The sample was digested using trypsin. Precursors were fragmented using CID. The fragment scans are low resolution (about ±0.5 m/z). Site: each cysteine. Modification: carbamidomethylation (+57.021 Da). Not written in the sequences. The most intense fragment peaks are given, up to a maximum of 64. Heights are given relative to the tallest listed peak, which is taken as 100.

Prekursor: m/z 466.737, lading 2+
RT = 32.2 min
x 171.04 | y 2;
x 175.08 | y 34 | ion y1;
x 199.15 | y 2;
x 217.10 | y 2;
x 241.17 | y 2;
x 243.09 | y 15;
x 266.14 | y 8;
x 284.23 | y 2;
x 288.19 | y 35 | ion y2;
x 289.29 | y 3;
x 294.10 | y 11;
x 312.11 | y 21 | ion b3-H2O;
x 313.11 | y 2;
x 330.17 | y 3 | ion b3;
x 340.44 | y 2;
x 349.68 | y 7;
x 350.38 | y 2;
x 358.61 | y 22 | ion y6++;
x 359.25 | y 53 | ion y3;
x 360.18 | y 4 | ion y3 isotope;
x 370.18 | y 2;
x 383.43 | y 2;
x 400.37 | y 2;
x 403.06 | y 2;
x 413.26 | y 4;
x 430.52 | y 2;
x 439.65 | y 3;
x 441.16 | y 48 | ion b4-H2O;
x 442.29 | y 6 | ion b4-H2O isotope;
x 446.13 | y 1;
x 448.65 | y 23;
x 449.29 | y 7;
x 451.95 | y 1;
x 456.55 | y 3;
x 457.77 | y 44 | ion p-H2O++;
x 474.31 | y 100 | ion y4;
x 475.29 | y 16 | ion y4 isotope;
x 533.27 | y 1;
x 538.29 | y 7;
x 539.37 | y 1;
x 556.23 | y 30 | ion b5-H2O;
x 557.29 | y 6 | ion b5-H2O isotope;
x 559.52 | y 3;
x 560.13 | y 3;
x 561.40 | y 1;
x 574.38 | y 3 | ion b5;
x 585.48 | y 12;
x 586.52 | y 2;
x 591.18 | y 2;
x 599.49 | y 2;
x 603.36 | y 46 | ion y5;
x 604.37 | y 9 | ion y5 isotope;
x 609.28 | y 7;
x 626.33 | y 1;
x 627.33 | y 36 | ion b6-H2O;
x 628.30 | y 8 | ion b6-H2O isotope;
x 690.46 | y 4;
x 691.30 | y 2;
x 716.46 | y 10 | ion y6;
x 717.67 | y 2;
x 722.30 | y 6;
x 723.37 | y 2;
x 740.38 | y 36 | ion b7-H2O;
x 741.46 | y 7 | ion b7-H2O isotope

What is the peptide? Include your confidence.
ESLEDALR
Posterior probability: 0.99